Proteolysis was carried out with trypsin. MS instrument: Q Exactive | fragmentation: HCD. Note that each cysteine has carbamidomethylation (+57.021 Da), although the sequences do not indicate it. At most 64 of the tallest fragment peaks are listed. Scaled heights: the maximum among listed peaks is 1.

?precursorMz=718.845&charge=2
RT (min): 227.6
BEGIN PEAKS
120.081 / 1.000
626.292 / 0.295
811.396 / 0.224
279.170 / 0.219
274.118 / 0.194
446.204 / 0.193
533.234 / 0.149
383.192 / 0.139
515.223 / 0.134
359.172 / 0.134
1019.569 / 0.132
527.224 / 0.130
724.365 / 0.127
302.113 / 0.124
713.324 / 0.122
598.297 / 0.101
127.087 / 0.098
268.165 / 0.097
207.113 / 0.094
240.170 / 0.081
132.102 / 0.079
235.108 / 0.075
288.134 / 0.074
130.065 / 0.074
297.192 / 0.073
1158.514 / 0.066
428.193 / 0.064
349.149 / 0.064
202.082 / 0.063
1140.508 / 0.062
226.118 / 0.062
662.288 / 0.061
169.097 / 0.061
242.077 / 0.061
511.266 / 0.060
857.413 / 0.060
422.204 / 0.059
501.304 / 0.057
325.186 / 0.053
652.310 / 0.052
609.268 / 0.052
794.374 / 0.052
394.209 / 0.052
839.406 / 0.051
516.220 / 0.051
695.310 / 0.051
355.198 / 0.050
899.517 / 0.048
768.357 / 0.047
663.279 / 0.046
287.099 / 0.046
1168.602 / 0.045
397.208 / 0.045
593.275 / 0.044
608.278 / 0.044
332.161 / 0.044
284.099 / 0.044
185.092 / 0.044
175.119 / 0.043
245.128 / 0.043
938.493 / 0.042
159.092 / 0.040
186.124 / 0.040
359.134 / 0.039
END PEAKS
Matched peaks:
120.081: imm. F
626.292: b6
811.396: y7
279.170: y2
274.118: a2
446.204: int. SPFN
359.172: int. PFN
527.224: b5
724.365: y6
302.113: b2
713.324: b7
598.297: a6
268.165: int. PAV
207.113: int. SF-CO
132.102: y1
235.108: int. SF
1158.514: b11
349.149: int. FNS
202.082: int. NS
1140.508: b11-H2O
226.118: int. GPA
169.097: int. PA
325.186: int. GPAV
794.374: y7-NH3
695.310: b7-H2O
355.198: int. PAVS
593.275: int. PFNSF
608.278: b6-H2O
332.161: int. SPF
284.099: b2-H2O
185.092: int. SP
245.128: int. PF
159.092: imm. W
359.134: b3
Likeliest peptide: DWGPAVSPFNSFL
Match probability: 0.99
Mods: none; Chemical formula: C69H93N15O19; Calculated mass: 1435.6772 Da; Explained intensity: 67%; Bonds covered: 7 of 12; Order not shown by the fragments: D1-W2, P4-A5, P8-S11